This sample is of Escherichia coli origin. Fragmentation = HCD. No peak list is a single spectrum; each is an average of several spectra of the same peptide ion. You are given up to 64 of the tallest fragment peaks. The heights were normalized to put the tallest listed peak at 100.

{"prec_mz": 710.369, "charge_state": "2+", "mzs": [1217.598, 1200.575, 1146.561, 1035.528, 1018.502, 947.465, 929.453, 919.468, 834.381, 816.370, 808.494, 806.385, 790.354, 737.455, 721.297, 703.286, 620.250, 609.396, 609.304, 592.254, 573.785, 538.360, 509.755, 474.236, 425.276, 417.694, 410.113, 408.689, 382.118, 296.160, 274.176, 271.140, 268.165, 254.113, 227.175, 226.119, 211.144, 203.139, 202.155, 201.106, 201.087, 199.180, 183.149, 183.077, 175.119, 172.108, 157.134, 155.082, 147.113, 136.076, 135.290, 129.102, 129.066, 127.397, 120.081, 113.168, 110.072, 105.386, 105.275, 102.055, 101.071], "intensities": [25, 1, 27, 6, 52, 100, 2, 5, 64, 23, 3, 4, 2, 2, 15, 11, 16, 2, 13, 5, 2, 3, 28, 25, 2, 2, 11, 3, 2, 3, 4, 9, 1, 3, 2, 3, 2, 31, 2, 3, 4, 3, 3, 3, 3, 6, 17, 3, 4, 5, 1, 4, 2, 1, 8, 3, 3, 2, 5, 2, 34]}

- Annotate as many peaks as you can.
  947.47 = b8; 834.38 = b7; 1018.50 = b9; 101.07 = imm(Q); 203.14 = y2; 509.76 = b9^2; 1146.56 = b10; 1217.60 = b11; 474.24 = b8^2; 816.37 = b7-18; 620.25 = b5; 721.30 = b6; 609.30 = b11^2; 703.29 = b6-18; 410.11 = b3; 271.14 = int AQA; 919.47 = a8; 592.25 = a5; 274.18 = y3; 806.39 = a7; 110.07 = imm(H); 408.69 = b7-18^2; 199.18 = int LL-28; 538.36 = int PITLL; 183.15 = int PI-28; 609.40 = int PITLLA; 417.69 = b7^2; 102.06 = imm(E); 227.18 = int LL; 211.14 = int PI; 425.28 = int PITL; 573.79 = b10^2; 382.12 = a3; 929.45 = b8-18; 1200.58 = b11-17

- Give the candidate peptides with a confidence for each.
  C[+39.9949]EHPITLLAQALA
Probability correct: 99%

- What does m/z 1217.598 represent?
  The signal at m/z 1217.598 is annotated b11: the first 11 residues (CEHPITLLAQA), charge 1+.

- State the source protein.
  Anaerobic glycerol-3-phosphate dehydrogenase subunit C (glpC, P0A996), residues 384 to 396.

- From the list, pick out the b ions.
  b3, b5, b6, b7, b8, b9, b10 and b11.

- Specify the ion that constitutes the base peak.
  m/z 947.465 represents b8, namely the first 8 residues (CEHPITLL), charge 1+.